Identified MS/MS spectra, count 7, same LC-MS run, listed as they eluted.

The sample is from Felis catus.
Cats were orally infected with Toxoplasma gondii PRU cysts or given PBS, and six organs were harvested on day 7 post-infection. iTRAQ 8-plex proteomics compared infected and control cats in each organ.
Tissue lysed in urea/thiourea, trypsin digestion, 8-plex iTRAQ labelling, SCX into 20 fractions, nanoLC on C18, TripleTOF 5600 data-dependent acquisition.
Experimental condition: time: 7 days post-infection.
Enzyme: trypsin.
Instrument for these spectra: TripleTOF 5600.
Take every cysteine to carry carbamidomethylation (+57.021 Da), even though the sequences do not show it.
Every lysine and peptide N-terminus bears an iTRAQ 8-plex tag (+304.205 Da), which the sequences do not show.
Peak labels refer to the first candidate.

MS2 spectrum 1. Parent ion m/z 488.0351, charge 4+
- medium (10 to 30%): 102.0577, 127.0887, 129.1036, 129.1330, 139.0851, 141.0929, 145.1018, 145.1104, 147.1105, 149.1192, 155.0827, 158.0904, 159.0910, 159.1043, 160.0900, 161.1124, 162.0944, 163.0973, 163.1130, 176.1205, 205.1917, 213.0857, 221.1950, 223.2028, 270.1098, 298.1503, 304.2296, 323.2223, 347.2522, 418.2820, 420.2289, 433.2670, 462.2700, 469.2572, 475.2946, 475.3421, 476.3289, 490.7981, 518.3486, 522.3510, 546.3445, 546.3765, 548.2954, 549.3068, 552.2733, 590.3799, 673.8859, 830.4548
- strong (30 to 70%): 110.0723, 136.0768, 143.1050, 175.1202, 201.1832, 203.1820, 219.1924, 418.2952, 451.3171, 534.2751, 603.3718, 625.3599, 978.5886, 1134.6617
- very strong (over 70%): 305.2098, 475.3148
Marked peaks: y1 175.1202; y5 978.5886; y7 1134.6617; y8 2+ 625.3599; y9 2+ 673.8859; b1 418.2952; b2 475.3148; b3 546.3445; b4 603.3718; y1-NH3 158.0904; int(GPD) 270.1098; intact tag 305.2098
Matches: {"LGAGPDGVEEIKR": "near certain"}
From protein: Ribosomal protein S6 kinase (EIF1AX, A0ABI7VY58) | Taxon: Felis catus

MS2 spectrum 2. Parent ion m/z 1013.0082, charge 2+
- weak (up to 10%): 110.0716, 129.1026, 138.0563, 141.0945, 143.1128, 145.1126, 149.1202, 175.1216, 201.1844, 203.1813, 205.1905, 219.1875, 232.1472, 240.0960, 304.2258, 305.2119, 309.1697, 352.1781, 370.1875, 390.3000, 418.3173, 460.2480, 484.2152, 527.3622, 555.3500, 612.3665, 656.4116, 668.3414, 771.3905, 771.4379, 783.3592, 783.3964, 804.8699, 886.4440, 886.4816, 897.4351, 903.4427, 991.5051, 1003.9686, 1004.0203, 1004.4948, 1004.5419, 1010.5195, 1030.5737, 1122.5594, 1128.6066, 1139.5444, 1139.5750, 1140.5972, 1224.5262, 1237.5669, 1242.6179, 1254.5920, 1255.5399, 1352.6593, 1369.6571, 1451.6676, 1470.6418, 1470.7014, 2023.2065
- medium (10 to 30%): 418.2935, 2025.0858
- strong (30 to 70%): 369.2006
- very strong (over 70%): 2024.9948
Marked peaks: y1 175.1216; y3 369.2006; y6 783.3964; y7 897.4351; y8 1010.5195; y9 1139.5444; y10 1254.5920; y12 1470.6418; b1 418.2935; b2 555.3500; b3 656.4116; b4 771.4379; b5 886.4440; b8 1242.6179; b10 2+ 771.3905; y3-NH3 352.1781; y10-NH3 1237.5669; a1 390.3000; a2 527.3622; p-H2O 2+ 1004.0203; p-NH3 2+ 1004.4948; Imm-H 110.0716; intact tag 305.2119
Matches: {"LHTDDELNWLDHGR": "near certain"}
From protein: Talin 1 (TLN1, A0ABI7X3Y4) | Taxon: Felis catus

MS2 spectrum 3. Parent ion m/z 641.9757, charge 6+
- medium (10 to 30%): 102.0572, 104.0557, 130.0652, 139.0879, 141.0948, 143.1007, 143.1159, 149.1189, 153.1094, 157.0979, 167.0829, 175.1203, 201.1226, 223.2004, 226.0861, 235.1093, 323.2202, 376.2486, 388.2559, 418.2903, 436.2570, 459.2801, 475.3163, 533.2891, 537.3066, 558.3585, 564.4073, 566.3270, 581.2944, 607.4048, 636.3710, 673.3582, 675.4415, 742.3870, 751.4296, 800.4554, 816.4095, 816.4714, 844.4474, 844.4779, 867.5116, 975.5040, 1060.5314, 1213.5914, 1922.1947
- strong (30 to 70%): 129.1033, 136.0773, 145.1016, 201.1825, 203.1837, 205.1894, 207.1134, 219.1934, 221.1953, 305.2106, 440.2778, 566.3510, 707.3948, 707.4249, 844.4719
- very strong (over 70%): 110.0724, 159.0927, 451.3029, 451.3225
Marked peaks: y1 451.3225; y2 566.3510; y4 800.4554; b1 436.2570; b2 537.3066; b3 636.3710; b4 707.4249; b5 844.4719; b6 975.5040; b7 2+ 581.2944; a5 816.4714; Imm-E 102.0572; Imm-M 104.0557; Imm-H 110.0724; Imm-W 159.0927
Matches: {"MTVAHMWFDNQIHEADTTENQSGVSFDK": "very likely"}
From protein: Sodium/potassium-transporting ATPase subunit alpha (ATP1A1, A0ABI8A2Q4) | Taxon: Felis catus

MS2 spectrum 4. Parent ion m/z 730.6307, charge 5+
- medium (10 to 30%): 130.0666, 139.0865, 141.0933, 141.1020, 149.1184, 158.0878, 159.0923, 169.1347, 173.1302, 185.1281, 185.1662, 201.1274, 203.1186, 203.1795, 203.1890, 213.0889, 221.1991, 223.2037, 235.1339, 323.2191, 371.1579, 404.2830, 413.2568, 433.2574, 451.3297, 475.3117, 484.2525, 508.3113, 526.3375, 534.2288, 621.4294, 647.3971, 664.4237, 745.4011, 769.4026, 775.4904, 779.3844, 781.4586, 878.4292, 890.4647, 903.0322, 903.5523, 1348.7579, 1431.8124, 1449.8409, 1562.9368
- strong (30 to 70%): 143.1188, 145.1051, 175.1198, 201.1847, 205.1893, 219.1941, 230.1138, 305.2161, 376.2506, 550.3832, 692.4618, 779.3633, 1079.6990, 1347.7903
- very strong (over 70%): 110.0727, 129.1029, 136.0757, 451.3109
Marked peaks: y1 451.3109; y2 550.3832; y3 621.4294; y4 692.4618; b1 376.2506; b4 647.3971; b5 1079.6990; b9 1449.8409; b10 1562.9368; b12 2+ 903.0322
Matches: {"AGTLKPGDTIIEPTSGNTGIGLALAAAVK": "very likely"}
From protein: Cystathionine beta-synthase (CBS, A0ABI7ZK01) | Taxon: Felis catus

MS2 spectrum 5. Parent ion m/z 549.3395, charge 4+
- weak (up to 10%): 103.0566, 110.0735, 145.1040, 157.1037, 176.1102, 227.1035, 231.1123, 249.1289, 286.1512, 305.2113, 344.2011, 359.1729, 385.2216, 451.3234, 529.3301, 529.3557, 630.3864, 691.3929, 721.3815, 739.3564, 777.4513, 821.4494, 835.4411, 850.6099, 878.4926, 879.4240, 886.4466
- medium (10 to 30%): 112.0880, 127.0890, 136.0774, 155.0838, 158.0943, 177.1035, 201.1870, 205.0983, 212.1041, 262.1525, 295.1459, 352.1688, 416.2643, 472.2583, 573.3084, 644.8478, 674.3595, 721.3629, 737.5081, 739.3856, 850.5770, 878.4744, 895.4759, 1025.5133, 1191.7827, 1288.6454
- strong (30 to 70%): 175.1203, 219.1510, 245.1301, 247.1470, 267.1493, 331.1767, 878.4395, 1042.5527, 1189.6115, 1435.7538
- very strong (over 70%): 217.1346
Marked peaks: y1 175.1203; y3 416.2643; y4 529.3557; y5 630.3864; y6 777.4513; b1 737.5081; b2 850.6099; b5 1191.7827; y1-NH3 158.0943; y2-NH3 286.1512; Imm-R-NH3 112.0880; intact tag 305.2113
Matches: {"KLLLDPEFTLLQR": "near certain"}
From protein: WD repeat domain 11 (WDR11, A0ABI7WS85) | Taxon: Felis catus

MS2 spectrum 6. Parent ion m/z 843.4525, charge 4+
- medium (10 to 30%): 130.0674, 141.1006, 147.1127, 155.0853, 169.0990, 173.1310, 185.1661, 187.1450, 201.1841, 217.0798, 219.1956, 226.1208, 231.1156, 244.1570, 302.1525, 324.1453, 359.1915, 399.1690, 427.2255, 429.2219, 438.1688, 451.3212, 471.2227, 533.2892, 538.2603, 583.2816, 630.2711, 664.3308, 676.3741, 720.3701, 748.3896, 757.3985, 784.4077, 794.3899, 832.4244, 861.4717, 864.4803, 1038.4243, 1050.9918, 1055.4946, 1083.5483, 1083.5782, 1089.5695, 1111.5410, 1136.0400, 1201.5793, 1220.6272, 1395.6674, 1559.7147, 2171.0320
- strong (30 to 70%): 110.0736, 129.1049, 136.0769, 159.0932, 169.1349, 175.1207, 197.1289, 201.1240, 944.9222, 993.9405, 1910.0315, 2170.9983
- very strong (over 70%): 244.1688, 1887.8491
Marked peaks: y1 175.1207; y13 1910.0315; b3 748.3896; b4 861.4717; b6 1089.5695; b7 1220.6272; Imm-H 110.0736; Imm-W 159.0932
Matches: {"EQWLNNMQIPEKLEDLEVIQHR": "very likely"}
From protein: Spectrin beta chain (SPTBN1, A0ABI7VQT8) | Taxon: Felis catus

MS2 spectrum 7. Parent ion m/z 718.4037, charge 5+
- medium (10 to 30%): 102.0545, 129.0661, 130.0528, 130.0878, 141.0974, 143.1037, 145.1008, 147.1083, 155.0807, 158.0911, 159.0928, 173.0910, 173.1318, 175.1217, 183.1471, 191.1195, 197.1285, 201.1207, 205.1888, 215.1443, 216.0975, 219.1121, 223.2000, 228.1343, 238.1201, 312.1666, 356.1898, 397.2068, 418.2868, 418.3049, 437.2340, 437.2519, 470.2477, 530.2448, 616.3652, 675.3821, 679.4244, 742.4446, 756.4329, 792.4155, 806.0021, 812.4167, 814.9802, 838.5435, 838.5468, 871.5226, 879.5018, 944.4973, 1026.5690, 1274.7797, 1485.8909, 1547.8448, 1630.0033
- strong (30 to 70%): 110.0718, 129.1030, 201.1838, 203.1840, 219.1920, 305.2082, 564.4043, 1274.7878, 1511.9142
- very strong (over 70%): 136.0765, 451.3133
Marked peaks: y1 451.3133; y2 564.4043; y3 679.4244; y5 879.5018; y6 1026.5690; b2 838.5468; b6 1274.7878; b10 2+ 814.9802; b11 2+ 871.5226; b9-H2O 1511.9142; b10-H2O 2+ 806.0021; int(LEPG) 397.2068; int(PPLE) 437.2340; Imm-E 102.0545; Imm-Y 136.0765; intact tag 305.2082
Matches: {"TKPPLEPGTVLYEAELSQFAEDIK": "very likely"}
From protein: Niban 1/2/3 domain-containing protein (NIBAN1, A0ABI7WMA9) | Taxon: Felis catus